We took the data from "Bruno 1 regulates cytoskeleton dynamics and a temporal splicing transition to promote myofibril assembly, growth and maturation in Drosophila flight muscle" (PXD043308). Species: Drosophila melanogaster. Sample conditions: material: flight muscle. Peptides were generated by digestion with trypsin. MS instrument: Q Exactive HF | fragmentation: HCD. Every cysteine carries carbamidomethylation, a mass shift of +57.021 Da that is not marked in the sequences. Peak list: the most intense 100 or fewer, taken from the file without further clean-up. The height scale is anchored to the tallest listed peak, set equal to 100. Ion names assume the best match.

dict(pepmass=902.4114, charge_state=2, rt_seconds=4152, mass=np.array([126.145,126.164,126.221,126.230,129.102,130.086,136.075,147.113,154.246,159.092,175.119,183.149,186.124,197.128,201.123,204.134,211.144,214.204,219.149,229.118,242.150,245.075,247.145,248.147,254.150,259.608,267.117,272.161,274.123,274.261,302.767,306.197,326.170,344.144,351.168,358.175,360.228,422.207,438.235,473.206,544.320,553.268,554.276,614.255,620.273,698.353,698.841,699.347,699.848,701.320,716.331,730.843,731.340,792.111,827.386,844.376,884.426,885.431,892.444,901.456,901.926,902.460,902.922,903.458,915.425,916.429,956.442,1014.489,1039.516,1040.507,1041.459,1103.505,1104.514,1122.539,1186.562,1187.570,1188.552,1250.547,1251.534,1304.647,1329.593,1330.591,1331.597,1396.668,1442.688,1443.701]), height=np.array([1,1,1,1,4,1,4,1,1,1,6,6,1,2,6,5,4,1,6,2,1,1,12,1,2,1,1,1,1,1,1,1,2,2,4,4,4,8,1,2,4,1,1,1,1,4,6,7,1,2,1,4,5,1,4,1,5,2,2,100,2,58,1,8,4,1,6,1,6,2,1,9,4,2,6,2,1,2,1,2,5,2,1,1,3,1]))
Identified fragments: {"129.102": "y1-H2O", "130.086": "y1-NH3", "136.075": "immonium Y", "147.113": "y1", "186.124": "y2-H2O", "201.123": "a2", "204.134": "y2", "229.118": "b2", "326.170": "internal DPL", "344.144": "b3", "351.168": "y3", "422.207": "y4", "473.206": "internal DPLM(+15.99)", "698.353": "y6", "698.841": "y12-CH4SO^2", "699.347": "y12-CH4SO^2 M+1", "699.848": "y12-CH4SO^2 M+2", "701.320": "b6", "730.843": "y12^2", "731.340": "y12^2 M+1", "827.386": "y7", "844.376": "y14-NH3^2", "892.444": "y8-CH4SO", "956.442": "y8", "1103.505": "y9", "1104.514": "y9 M+1", "1250.547": "y10", "1251.534": "b10-H2O", "1442.688": "y12-H2O", "1443.701": "y12-H2O M+1"}
Proposed peptide: VEDPLM(+15.99)FEEYIAM(+15.99)GK, 0.99
Modified residues: oxidation on M6 and oxidation on M13
Chemical formula: C80H122N16O27S2
Precursor error: -1.3 ppm
Share of listed intensity explained: 26%
Bonds covered: 11 of 14
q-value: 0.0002
Source protein: Larval serum protein 1 alpha chain (Lsp1alpha, P11995)
Protein positions: 46-60
Protein's organism: Drosophila melanogaster
Observed mass: 1802.808 Da